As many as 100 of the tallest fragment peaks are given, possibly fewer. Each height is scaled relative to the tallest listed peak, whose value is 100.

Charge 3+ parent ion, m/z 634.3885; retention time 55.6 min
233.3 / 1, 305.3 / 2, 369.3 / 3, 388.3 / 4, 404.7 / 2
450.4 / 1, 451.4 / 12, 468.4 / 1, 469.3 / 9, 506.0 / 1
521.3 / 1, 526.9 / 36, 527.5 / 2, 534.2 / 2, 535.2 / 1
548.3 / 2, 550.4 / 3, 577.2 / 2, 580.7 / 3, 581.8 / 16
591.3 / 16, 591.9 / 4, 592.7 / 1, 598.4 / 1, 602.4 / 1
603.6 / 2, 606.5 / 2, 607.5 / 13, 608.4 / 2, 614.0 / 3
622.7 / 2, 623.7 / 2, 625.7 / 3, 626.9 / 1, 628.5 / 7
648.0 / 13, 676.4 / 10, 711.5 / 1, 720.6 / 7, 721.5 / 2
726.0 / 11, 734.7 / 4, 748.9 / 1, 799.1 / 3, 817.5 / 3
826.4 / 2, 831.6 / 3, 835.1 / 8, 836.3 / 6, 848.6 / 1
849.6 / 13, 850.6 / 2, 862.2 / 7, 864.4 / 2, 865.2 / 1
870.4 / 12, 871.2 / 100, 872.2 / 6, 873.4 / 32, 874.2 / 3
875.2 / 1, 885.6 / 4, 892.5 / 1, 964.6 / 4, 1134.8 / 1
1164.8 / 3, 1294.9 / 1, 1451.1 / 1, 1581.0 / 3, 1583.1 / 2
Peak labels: b1 2+ (369.3), y1 (451.4), b3 2+ (469.3), y2 (550.4), b5 2+ (591.3), y3 (607.5), y3 13C (608.4), prec-H2O 3+ (628.5), b6 2+ (648.0), b7 2+ (676.4), y4 (720.6), y4 13C (721.5), b8 2+ (726.0), y5-H2O (817.5), b2-NH3 (849.6), b2-NH3 13C (850.6), y6 (964.6), y8 (1164.8)
Interpretation: [TMTpro]-K[TMTpro]EAEDIGVK[TMTpro]
Match probability: 0.99
Alternative assignments: none in contention
Elemental formula: C66[13C]21H148N14[15N]6O25
Calculated monoisotopic mass: 1900.1451 Da
Precursor error: -0.8 ppm
Matched intensity: 30%
Cleavages seen: 6 of 8
Source protein: Flagellar basal body-associated protein FliL (DEJ50_22405, A0A5P2DAL8)
Location: 157-165

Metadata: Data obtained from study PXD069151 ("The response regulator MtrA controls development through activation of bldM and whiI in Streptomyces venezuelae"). Sample origin: Streptomyces venezuelae. Recorded for this sample: strain: NRRL B-65442; material: mycelium from agar colonies; time: 5 days; mixed channels: wild type and mtrA deletion, each on MYM agar and R2YE agar; genome: NZ_CP018074.1. Protease: trypsin. Mass spectrometer Orbitrap Eclipse, fragmentation CID. Fragment m/z values are accurate only to about 0.5.